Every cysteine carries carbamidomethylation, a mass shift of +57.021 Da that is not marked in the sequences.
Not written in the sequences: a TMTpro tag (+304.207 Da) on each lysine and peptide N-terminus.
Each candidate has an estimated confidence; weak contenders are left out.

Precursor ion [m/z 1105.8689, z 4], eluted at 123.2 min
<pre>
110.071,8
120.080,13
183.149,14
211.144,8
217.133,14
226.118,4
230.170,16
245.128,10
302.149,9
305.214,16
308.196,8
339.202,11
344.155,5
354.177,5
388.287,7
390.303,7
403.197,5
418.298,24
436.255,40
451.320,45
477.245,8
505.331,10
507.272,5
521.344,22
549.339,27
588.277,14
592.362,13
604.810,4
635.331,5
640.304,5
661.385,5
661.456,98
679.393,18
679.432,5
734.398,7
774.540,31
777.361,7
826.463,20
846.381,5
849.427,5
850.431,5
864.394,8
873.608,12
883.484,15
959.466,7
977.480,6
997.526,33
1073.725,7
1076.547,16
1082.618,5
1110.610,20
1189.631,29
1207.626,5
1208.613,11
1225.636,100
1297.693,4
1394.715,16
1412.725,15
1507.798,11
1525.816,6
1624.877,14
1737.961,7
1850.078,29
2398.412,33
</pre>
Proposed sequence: LSSSFGNLDPFGTGQPLPPLQIPQQSAQHSIVLPLK [very likely]
Molecular formula: C190[13C]14H325N47[15N]4O57; Cleavages seen: 16 of 35; Species: Mus musculus; Observed mass: 4419.446 Da
Peak labels:
451.320	y1
661.456	y3
774.540	y4
873.608	y5
1073.725	y7
1850.078	y14
2398.412	y19
418.298	b1
505.331	b2
592.362	b3
679.393	b4
826.463	b5
883.484	b6
997.526	b7
1110.610	b8
1225.636	b9
661.385	b4-H2O
1207.626	b9-H2O
1208.613	b9-NH3
390.303	a1
1082.618	a8
183.149	PL-CO internal
211.144	PL internal
217.133	PF-CO internal
226.118	QP internal
245.128	PF internal
302.149	PFG internal
308.196	PLP internal
339.202	QPL internal
344.155	QQS internal
354.177	PQQ internal
403.197	PFGT internal
436.255	QPLP internal
549.339	PPLQI internal
588.277	PFGTGQ internal
640.304	PQQSAQ internal
110.071	imm H
120.080	imm F
305.214	whole tag

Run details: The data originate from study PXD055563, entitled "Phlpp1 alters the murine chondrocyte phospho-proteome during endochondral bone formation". Sample: Mus musculus. Digest: trypsin. The instrument in this experiment was Orbitrap Fusion Lumos.